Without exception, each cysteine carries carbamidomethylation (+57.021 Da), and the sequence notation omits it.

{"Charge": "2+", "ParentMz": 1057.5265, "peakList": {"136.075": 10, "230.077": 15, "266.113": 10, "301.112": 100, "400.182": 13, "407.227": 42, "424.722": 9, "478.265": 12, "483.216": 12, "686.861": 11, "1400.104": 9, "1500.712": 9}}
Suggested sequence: [Carbamyl]-ADAVTLDGGFIYEAGLAPYK
Confidence: 40%
Interpreted peaks:
301.112  b3
407.227  y3
230.077  b2
400.182  b4
483.216  b5-H2O
478.265  y4
136.075  imm. Y
1500.712  y14

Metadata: Sample organism: Homo sapiens. Experimental condition: strain: peripheral blood mononuclear cells; material: whole cell lysate; extract: affinity pull-down on immobilised UNC0965 (biotinylated UNC0638). The peptides come from proteins digested with trypsin. Instrument of acquisition: Q Exactive. Fragment m/z values are singly charged equivalents where a charge could be assigned, and as recorded otherwise.